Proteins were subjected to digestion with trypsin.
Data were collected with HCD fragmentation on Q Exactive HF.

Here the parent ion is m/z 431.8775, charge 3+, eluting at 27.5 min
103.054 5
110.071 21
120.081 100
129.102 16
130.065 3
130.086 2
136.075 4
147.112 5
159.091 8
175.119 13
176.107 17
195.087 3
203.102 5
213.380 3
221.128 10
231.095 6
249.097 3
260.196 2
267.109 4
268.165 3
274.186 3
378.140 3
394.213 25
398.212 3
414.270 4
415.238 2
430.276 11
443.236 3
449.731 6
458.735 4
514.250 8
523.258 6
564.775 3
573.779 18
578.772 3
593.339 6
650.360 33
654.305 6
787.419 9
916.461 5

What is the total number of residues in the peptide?
A total of 11 residues.

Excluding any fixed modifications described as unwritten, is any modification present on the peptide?
No modification to report.

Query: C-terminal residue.
R (arginine).

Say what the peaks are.
175.119: y1, 274.186: y2, 430.276: y4, 593.339: y5, 650.360: y6, 787.419: y7, 394.213: y7(2+), 916.461: y8, 458.735: y8(2+), 523.258: y9(2+), 573.779: y10(2+), 449.731: y8-H2O(2+), 514.250: y9-H2O(2+), 564.775: y10-H2O(2+), 221.128: a2, 195.087: internal HG, 203.102: internal TE-CO, 231.095: internal TE, 249.097: internal EH-H2O, 267.109: internal EH, 110.071: immonium H, 120.081: immonium F, 136.075: immonium Y

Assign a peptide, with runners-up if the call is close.
1. FTEEHGYGVVR 0.99